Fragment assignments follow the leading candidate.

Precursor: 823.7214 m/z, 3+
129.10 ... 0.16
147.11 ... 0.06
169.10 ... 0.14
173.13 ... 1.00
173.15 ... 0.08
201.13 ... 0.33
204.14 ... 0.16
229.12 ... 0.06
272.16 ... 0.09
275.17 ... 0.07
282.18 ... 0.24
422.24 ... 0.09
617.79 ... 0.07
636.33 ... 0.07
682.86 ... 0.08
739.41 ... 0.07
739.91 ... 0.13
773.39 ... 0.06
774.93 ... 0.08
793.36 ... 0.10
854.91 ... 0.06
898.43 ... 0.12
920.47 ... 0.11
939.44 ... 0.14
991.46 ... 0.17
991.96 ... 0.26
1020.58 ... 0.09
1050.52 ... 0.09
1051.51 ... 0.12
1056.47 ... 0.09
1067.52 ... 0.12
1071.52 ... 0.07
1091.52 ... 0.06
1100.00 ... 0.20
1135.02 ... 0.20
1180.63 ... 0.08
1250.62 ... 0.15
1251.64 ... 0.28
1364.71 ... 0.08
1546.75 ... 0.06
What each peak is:
mz,ion
147.11,y1 +K
204.14,y2 +G
275.17,y3 +A
422.24,y4 +F
636.33,y6 +DV
939.44,y9 +GMD
1067.52,y10 +K
1180.63,y11 +I
773.39,y14++ +FSM
854.91,y15++ +Y
898.43,y16++ +S
991.46,y18++ +GE
1135.02,y21++ +ASE
201.13,b2 +SI
272.16,b3 +A
129.10,y1-H2O
173.13,a2
991.96,y18++ 13C
Assignment: SIASEGESYFSMIKGMDDVFAGK (0.99)
PTMs: none
Formula: C108H165N25O37S2
Mass error: +7.4 ppm
Explained intensity: 57%
Backbone bonds with an ion: 14 of 22
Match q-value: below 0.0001
Protein: Periplasmic dipeptide transport protein (DEACI_3319, A0A8S0X6L4)
Position in protein: 143-165
Organism: Acididesulfobacillus acetoxydans
Precursor neutral mass: 2468.142 Da

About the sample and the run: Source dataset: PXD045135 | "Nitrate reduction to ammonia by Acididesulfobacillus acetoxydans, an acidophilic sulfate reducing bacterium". The specimen is from Acididesulfobacillus acetoxydans. Conditions of this sample: strain: DSM 29876; material: cells; medium: anoxic basal medium with glycerol and yeast extract; time: mid-exponential phase; treatment: nitrate as electron acceptor (20 mM nitrate). Proteins were digested with trypsin. The instrument in this experiment was Orbitrap Exploris 480; ions were fragmented by HCD.